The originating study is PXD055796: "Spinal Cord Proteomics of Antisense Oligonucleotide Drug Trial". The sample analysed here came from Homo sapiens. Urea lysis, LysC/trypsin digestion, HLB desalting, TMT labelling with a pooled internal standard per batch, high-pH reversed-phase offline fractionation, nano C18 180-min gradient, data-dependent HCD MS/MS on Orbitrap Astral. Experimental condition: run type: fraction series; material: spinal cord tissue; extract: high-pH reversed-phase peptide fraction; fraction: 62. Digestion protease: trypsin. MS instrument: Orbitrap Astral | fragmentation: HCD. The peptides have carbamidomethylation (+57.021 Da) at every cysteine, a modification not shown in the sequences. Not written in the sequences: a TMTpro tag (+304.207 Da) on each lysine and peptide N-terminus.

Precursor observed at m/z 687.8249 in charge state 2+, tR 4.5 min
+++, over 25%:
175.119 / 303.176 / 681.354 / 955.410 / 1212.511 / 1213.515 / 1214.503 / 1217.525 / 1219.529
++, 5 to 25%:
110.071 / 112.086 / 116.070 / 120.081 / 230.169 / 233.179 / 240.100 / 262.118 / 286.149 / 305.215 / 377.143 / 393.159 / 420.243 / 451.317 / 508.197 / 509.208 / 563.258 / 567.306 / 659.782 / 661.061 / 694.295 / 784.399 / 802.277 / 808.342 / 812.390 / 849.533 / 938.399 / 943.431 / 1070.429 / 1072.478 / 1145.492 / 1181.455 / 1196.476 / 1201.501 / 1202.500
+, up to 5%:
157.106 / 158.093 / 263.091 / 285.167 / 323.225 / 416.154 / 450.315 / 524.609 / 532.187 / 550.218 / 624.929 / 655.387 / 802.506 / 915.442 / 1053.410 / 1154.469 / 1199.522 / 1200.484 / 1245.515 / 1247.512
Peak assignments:
955.410 → y7
303.176 → y2
175.119 → y1
681.354 → b3
420.243 → b1
112.086 → R-NH3 immonium
286.149 → y2-NH3
812.390 → b4
694.295 → y5
784.399 → a4
808.342 → y6
120.081 → F immonium
262.118 → int(FN)
305.215 → intact tag
563.258 → y4
393.159 → int(FNM)
943.431 → b5
567.306 → b2
1072.478 → b6
158.093 → y1-NH3
915.442 → a5
285.167 → y2-H2O
Sequence: DFNMMEQR (99%)
Formula: C51[13C]7H92N14[15N]2O18S2; Protein match: Gamma-adducin (ADD3, Q9UEY8); Protein's organism: Homo sapiens